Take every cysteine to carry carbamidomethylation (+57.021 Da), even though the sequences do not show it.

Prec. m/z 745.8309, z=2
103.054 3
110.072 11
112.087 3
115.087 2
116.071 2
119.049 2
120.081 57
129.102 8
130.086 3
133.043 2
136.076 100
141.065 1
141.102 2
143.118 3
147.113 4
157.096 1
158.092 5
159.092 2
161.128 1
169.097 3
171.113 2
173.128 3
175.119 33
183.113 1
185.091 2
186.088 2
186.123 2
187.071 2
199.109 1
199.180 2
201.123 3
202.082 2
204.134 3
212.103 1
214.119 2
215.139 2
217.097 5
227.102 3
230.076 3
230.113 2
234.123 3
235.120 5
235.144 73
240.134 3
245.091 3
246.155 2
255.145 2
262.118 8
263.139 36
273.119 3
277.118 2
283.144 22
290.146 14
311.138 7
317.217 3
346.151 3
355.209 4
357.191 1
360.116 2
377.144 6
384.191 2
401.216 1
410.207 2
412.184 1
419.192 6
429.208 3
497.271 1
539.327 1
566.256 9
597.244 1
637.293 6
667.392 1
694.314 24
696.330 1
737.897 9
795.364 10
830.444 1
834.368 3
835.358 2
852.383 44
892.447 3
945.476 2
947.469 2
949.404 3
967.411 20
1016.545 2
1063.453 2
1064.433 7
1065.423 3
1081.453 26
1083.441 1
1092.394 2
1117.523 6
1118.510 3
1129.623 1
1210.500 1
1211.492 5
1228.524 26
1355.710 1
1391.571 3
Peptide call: VYFNDGTGAFEDR
Posterior probability: 99%
Competing matches: nothing close
Modified residues: none
Calculated mass: 1489.6474 Da
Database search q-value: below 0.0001
Assignments:
m/z 112.087: R-NH3 immonium
m/z 120.081: F immonium
m/z 136.076: Y immonium
m/z 158.092: y1-NH3
m/z 175.119: y1
m/z 202.082: int(ND-CO)
m/z 212.103: int(TGA-H2O)
m/z 230.076: int(ND)
m/z 230.113: int(TGA)
m/z 234.123: int(FN-CO)
m/z 235.144: a2
m/z 262.118: int(FN)
m/z 263.139: b2
m/z 273.119: y2-NH3
m/z 277.118: int(FE)
m/z 283.144: int(YF-CO)
m/z 290.146: y2
m/z 311.138: int(YF)
m/z 377.144: int(FND)
m/z 410.207: b3
m/z 419.192: y3
m/z 566.256: y4
m/z 637.293: y5
m/z 694.314: y6
m/z 795.364: y7
m/z 834.368: y8-H2O
m/z 835.358: y8-NH3
m/z 852.383: y8
m/z 949.404: y9-H2O
m/z 967.411: y9
m/z 1063.453: y10-H2O
m/z 1064.433: y10-NH3
m/z 1081.453: y10
m/z 1211.492: y11-NH3
m/z 1228.524: y11

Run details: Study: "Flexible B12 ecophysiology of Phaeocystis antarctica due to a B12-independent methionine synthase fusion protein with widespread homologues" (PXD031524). Origin (species): Phaeocystis antarctica. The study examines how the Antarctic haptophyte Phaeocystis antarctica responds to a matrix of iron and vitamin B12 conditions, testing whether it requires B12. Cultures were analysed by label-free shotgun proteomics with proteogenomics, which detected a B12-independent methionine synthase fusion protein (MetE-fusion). For digestion, trypsin was used. Acquired on Q Exactive.